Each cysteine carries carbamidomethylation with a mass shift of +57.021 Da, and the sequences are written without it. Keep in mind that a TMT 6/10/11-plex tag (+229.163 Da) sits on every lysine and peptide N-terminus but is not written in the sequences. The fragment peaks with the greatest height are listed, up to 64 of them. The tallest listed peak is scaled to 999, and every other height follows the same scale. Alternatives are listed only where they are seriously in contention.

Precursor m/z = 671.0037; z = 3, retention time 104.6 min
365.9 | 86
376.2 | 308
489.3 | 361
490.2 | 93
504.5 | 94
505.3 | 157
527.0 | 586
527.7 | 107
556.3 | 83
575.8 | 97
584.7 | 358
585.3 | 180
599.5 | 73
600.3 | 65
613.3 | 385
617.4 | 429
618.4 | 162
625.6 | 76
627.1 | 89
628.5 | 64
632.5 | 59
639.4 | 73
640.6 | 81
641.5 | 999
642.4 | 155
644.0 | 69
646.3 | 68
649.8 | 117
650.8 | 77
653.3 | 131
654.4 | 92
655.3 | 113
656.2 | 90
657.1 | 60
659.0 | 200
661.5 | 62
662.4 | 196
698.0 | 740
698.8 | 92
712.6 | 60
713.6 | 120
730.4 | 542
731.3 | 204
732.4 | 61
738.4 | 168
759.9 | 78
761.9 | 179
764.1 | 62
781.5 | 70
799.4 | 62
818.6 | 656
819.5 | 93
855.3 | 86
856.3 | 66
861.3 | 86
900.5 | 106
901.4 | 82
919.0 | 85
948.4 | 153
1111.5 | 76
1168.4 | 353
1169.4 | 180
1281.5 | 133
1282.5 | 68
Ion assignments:
| m/z | ion |
|---|---|
| 365.9 | y6 2+ |
| 376.2 | y3 |
| 489.3 | y4 |
| 490.2 | y4 M+1 |
| 556.3 | b8 2+ |
| 575.8 | b9-H2O 2+ |
| 584.7 | b9 2+ |
| 599.5 | y5-H2O |
| 617.4 | y5 |
| 618.4 | y5 M+1 |
| 640.6 | y11 2+ |
| 641.5 | b10 2+ |
| 698.0 | b11 2+ |
| 712.6 | y13 2+ |
| 730.4 | y6 |
| 731.3 | y6 M+1 |
| 732.4 | b5 |
| 761.9 | b12 2+ |
| 818.6 | b13 2+ |
| 900.5 | y8 |
| 919.0 | b15 2+ |
| 948.4 | b7 |
| 1111.5 | b8 |
| 1168.4 | b9 |
| 1169.4 | b9 M+1 |
| 1281.5 | b10 |
| 1282.5 | b10 M+1 |
Best hit: NT(fo)DGSTDYGILQINSR
Conf.: medium, 65%
Close rivals: NTDGS(fo)TDYGILQINSR, very low, 15%
Neutral mass: 2009.989 Da

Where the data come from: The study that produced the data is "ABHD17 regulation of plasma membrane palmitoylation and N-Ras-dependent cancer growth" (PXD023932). Origin (species): Homo sapiens. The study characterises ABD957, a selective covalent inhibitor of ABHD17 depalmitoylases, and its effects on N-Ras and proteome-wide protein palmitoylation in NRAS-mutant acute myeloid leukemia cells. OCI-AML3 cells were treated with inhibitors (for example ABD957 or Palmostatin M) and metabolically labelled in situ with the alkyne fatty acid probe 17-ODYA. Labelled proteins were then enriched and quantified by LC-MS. Conditions of this sample: strain: OCI-AML3; material: cells. The peptides result from digestion with trypsin. Fragmentation type: CID. Fragment masses are of low resolution, good to about 0.5 m/z.